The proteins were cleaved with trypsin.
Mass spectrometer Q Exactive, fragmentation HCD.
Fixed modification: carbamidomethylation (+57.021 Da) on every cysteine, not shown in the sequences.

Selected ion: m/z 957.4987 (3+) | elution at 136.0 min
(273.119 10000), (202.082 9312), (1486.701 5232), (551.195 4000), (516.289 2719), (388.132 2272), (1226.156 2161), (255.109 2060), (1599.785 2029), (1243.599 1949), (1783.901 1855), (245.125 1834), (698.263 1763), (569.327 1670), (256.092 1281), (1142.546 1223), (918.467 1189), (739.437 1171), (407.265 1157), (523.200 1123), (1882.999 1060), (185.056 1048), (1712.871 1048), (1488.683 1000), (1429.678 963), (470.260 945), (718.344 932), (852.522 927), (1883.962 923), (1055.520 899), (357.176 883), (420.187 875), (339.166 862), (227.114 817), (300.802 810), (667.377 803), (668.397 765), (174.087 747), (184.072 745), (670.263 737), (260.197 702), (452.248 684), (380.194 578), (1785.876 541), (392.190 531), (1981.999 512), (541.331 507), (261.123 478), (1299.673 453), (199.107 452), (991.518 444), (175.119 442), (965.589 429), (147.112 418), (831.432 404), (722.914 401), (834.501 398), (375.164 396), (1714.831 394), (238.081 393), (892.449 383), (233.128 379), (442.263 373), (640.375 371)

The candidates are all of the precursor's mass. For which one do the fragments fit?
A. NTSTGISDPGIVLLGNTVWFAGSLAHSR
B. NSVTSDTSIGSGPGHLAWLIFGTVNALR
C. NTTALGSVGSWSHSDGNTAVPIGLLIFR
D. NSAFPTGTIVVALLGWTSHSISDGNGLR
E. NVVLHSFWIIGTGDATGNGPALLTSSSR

Option D, NSAFPTGTIVVALLGWTSHSISDGNGLR.

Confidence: 0.99
Peak annotations: a(2)+ (174.087); y(1)+ (175.119); b(2)-H2O+ (184.072); b(2)-NH3+ (185.056); int(PT) (199.107); b(2)+ (202.082); a(3)+ (245.125); b(3)-H2O+ (255.109); b(3)-NH3+ (256.092); b(3)+ (273.119); int(PTGT) (357.176); int(WTS) (375.164); a(4)+ (392.190); b(4)+ (420.187); int(PTGTI) (470.260); y(5)+ (516.289); int(PTGTIV) (569.327); y(7)+ (718.344); y(8)+ (831.432); y(17)++ (892.449); y(9)+ (918.467); y(19)++ (991.518); y(10)+ (1055.520); y(11)+ (1142.546); y(24)++ (1226.156); y(12)+ (1243.599); y(25)++ (1299.673); y(13)+ (1429.678); y(14)+ (1486.701); y(15)+ (1599.785); y(16)+ (1712.871); y(17)+ (1783.901); y(18)+ (1882.999)